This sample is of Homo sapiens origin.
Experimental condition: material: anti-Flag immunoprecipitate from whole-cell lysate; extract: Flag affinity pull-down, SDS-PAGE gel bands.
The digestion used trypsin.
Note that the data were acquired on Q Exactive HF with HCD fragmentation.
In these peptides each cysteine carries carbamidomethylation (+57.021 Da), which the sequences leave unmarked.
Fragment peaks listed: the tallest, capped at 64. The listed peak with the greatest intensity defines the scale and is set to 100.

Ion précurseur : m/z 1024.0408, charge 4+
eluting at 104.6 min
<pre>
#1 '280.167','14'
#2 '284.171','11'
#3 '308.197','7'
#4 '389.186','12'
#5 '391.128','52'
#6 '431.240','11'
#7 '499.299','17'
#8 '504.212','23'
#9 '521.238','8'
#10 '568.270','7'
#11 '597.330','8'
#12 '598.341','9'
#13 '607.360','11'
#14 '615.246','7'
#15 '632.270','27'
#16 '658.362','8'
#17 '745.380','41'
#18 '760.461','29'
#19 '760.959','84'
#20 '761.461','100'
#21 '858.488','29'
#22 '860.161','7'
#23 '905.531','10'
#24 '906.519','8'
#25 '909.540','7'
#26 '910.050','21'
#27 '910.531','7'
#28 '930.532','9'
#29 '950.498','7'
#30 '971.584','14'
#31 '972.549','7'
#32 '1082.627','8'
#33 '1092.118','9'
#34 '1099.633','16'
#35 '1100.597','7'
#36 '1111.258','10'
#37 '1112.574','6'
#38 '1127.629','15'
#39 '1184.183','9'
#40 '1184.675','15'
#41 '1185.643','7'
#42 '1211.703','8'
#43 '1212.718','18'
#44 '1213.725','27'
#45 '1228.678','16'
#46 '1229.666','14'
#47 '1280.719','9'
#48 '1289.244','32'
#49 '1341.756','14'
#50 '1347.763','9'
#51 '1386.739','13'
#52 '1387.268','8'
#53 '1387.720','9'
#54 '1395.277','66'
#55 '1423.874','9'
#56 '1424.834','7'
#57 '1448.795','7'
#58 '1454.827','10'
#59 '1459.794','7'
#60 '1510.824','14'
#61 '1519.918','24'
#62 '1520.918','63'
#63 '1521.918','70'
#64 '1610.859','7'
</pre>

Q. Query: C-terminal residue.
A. Residue: lysine (K).

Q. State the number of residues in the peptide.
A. 35 residues long.

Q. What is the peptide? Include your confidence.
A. DQM(+15.99)LQIQNSTEPDPLLATLEKQEIIEQLLSNIFHK
P(correct): 0.99

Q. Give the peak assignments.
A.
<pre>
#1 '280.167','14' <?>
#2 '284.171','11' <y2>
#3 '308.197','7' <?>
#4 '389.186','12' <internal-QM(+15.99)L>
#5 '391.128','52' <b3>
#6 '431.240','11' <y3>
#7 '499.299','17' <?>
#8 '504.212','23' <b4>
#9 '521.238','8' <?>
#10 '568.270','7' <b5-CH4SO>
#11 '597.330','8' <?>
#12 '598.341','9' <?>
#13 '607.360','11' <?>
#14 '615.246','7' <b5-NH3>
#15 '632.270','27' <b5>
#16 '658.362','8' <y5>
#17 '745.380','41' <?>
#18 '760.461','29' <?>
#19 '760.959','84' <?>
#20 '761.461','100' <?>
#21 '858.488','29' <y7>
#22 '860.161','7' <?>
#23 '905.531','10' <?>
#24 '906.519','8' <?>
#25 '909.540','7' <?>
#26 '910.050','21' <?>
#27 '910.531','7' <?>
#28 '930.532','9' <y24+++>
#29 '950.498','7' <?>
#30 '971.584','14' <y8>
#31 '972.549','7' <?>
#32 '1082.627','8' <?>
#33 '1092.118','9' <y18++>
#34 '1099.633','16' <y9>
#35 '1100.597','7' <?>
#36 '1111.258','10' <?>
#37 '1112.574','6' <?>
#38 '1127.629','15' <y19++>
#39 '1184.183','9' <y20++>
#40 '1184.675','15' <y20++ iso1>
#41 '1185.643','7' <?>
#42 '1211.703','8' <?>
#43 '1212.718','18' <?>
#44 '1213.725','27' <?>
#45 '1228.678','16' <y10>
#46 '1229.666','14' <?>
#47 '1280.719','9' <y22-NH3++>
#48 '1289.244','32' <y22++>
#49 '1341.756','14' <y11>
#50 '1347.763','9' <?>
#51 '1386.739','13' <y24-NH3++>
#52 '1387.268','8' <?>
#53 '1387.720','9' <?>
#54 '1395.277','66' <y24++>
#55 '1423.874','9' <?>
#56 '1424.834','7' <?>
#57 '1448.795','7' <?>
#58 '1454.827','10' <y12>
#59 '1459.794','7' <y25++>
#60 '1510.824','14' <?>
#61 '1519.918','24' <?>
#62 '1520.918','63' <?>
#63 '1521.918','70' <?>
#64 '1610.859','7' <y28++>
</pre>

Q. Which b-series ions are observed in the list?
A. b3, b4 and b5.

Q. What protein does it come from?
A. Serine/threonine-protein phosphatase 6 regulatory subunit 3 (PPP6R3, Q5H9R7), residues 224 to 258.